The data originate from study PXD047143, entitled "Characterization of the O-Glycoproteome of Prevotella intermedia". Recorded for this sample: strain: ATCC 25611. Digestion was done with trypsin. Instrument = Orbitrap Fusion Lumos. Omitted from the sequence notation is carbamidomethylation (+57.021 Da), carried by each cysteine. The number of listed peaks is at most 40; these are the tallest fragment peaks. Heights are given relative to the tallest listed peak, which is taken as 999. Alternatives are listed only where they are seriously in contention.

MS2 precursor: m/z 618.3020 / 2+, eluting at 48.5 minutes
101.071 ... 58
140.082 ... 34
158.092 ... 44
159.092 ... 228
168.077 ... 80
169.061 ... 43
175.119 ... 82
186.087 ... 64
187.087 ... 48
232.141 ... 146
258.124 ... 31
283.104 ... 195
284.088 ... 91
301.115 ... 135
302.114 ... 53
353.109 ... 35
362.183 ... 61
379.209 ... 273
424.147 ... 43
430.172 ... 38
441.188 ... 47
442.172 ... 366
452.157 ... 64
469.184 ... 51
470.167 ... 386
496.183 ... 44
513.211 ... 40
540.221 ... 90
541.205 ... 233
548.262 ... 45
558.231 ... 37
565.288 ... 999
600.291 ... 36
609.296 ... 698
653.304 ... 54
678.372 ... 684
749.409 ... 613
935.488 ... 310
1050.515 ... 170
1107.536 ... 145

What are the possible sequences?
QGDWAIWFGR
Assignment confidence: 99%

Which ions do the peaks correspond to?
101.071  a1
158.092  a2
159.092  W immonium
168.077  b2-H2O
169.061  b2-NH3
175.119  y1
186.087  b2
232.141  y2
258.124  internal WA
283.104  b3-H2O
284.088  b3-NH3
301.115  b3
302.114  internal DW
362.183  y3-NH3
379.209  y3
430.172  internal GDWA
469.184  b4-H2O
470.167  b4-NH3
540.221  b5-H2O
541.205  b5-NH3
548.262  y4-NH3
558.231  b5
565.288  y4
609.296  p-H2O++
653.304  b6-H2O
678.372  y5
749.409  y6
935.488  y7
1050.515  y8
1107.536  y9

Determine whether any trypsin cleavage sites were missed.
Missed cleavages: none.

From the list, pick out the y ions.
y1, y2, y3, y4, y5, y6, y7, y8 and y9.

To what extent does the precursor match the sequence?
Error +0.9 ppm vs. calculated m/z 618.3014.

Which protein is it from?
Membrane protein, putative (PI172_0696, A0AAD1BGX9), residues 437 to 446; number of other genes with the same peptide: 13.